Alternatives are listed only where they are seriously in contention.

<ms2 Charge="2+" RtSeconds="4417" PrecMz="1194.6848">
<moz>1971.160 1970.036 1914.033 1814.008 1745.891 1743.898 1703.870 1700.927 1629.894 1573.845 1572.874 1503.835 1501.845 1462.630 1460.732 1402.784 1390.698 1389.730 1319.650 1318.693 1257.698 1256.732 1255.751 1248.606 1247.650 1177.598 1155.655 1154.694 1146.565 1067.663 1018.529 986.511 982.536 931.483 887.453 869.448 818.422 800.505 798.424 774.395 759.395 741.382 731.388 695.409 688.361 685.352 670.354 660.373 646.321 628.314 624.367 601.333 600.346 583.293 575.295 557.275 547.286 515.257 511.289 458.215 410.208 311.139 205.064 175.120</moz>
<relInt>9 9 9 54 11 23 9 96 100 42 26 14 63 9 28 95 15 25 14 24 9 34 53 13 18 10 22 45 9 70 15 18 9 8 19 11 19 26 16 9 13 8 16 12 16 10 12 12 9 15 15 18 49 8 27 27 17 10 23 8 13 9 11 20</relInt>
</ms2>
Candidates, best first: {"GM(+15.99)LTGVIAGAVFTSPAVGSILAAIR": "90%"}
Mods: oxidation on M2; Monoisotopic mass: 2387.3247 Da; Error: +12.7 ppm; Intensity explained: 40%; Protein: Triokinase/FMN cyclase (TKFC, Q3LXA3); Location: 70-94; Organism: Homo sapiens; Measured neutral mass: 2387.355 Da; Order taken from the database: G1-M2, L3-V6, G9-A10, P15-V17, G18-I24
Annotation: 175.12 = y(1), 800.51 = y(8), 1067.66 = y(11), 1154.69 = y(12), 1255.75 = y(13), 1402.78 = y(14), 1501.85 = y(15), 205.06 = b(2), 575.30 = b(6), 688.36 = b(7), 759.40 = b(8), 887.45 = b(10), 458.22 = b(5)-H2O, 511.29 = b(6)-CH4SO, 557.28 = b(6)-H2O, 670.35 = b(7)-H2O, 695.41 = b(8)-CH4SO, 741.38 = b(8)-H2O, 798.42 = b(9)-H2O, 869.45 = b(10)-H2O, 660.37 = a(7)

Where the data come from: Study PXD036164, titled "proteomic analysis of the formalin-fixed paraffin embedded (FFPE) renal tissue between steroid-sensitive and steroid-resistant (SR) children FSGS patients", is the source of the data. Sample from Homo sapiens. The sample: material: kidney biopsy, formalin-fixed paraffin-embedded; clinical group: focal segmental glomerulosclerosis (children). The digestion used trypsin. Peptides were fragmented with HCD and the spectra were recorded on Q Exactive HF.